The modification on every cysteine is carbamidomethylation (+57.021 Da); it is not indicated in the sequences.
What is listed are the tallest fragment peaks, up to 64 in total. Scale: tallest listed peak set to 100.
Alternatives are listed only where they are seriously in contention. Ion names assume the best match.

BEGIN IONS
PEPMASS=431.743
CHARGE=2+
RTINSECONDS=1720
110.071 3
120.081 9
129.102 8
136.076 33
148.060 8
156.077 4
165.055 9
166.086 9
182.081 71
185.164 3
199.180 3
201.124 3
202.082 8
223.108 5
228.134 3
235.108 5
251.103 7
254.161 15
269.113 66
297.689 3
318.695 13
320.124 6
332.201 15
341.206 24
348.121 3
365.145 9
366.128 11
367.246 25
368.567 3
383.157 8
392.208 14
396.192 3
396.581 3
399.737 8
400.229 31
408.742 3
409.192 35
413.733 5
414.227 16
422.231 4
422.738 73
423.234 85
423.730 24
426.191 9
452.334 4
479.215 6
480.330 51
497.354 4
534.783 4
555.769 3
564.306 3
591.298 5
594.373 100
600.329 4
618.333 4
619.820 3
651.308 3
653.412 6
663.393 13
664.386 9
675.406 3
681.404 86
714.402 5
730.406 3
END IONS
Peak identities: 182.081 [y1 +Y], 269.113 [y2 +S], 383.157 [y3 +N], 254.161 [b2 +RP], 367.246 [b3 +L], 480.330 [b4 +L], 594.373 [b5 +N], 297.689 [b5(2+)], 681.404 [b6 +S], 341.206 [b6(2+)], 251.103 [y2-18], 365.145 [y3-18], 366.128 [y3-17], 479.215 [y4-17], 663.393 [b6-18], 332.201 [b6-18(2+)], 452.334 [a4], 653.412 [a6], 422.738 [p-18(2+)], 423.234 [p-17(2+)], 202.082 [internal-NS], 228.134 [internal-LN], 136.076 [immonium Y]
Best hit: RPLLNSY
Estimated confidence: 99%
Mods: none
Formula: C39H63N11O11
Theoretical neutral mass: 861.4709 Da
Explained intensity: 70%
Observed mass: 861.471 Da
Stretches of unproven order: R1-P2

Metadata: Experimental condition: run type: standard. Peptide fragmentation: HCD. Material: synthetic peptides.